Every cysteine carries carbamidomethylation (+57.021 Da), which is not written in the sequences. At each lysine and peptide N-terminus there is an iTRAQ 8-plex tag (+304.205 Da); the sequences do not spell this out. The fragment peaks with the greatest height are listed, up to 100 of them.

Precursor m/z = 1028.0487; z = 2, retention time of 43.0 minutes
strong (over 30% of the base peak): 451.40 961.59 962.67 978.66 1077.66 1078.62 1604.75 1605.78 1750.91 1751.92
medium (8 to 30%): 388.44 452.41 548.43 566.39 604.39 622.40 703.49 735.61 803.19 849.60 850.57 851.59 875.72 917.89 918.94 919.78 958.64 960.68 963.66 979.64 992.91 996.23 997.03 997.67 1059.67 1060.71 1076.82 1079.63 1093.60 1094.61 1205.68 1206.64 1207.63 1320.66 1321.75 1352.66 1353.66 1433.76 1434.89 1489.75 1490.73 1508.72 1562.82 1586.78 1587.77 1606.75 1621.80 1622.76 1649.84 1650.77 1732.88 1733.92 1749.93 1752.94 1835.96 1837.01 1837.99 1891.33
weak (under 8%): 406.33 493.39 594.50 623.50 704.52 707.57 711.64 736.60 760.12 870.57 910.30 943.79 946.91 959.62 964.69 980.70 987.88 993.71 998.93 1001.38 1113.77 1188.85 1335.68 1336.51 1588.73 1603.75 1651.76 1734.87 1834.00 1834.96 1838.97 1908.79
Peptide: TSELNLDQFHDK, probability 99%
Modified residues: only the fixed ones | Elemental formula: C76[13C]14H143N23[15N]2O29 | Theoretical neutral mass: 2054.0894 Da | Precursor error: -3.2 ppm | Explained intensity: 58% | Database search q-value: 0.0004 | Neutral mass: 2054.083 Da | Residues whose order the peaks leave open: none
What each peak is: b7 1077.66 | b11 1604.75 | y1 451.40 | y5-NH3 961.59 | b11 13C 1605.78 | b7 13C 1078.62 | y5 978.66 | b5 849.60 | b3 622.40 | y3 703.49 | y8 1320.66 | b9 1352.66 | y5-H2O 960.68 | y5 13C 979.64 | y6 1093.60 | y9 1433.76 | y2 566.39 | y7 1206.64 | y11 1649.84 | b10 1489.75 | b11++ 803.19 | b8 1205.68 | b11-NH3 1587.77 | y11 13C 1650.77 | b4 735.61 | b7-H2O 1059.67 | b9 13C 1353.66 | y6 13C 1094.61 | y1 13C 452.41 | y2-H2O 548.43 | y9 13C 1434.89 | b11-H2O 1586.78 | b3-H2O 604.39 | b10 13C 1490.73 | y8 13C 1321.75 | b7-H2O 13C 1060.71 | y10 1562.82 | y7 13C 1207.63 | b1 406.33 | b4 13C 736.60 | b9-NH3 1335.68 | b11-NH3 13C 1588.73 | a4 707.57 | b3 13C 623.50 | y3 13C 704.52 | b2 493.39 | b9-NH3 13C 1336.51 | a3 594.50

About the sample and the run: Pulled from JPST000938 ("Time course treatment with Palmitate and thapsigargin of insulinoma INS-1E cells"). The sample under study is from Rattus rattus. Cleaved with trypsin. MS instrument: LTQ Orbitrap Velos | fragmentation: CID. Fragments were measured at unit resolution, so match them within 0.5 m/z.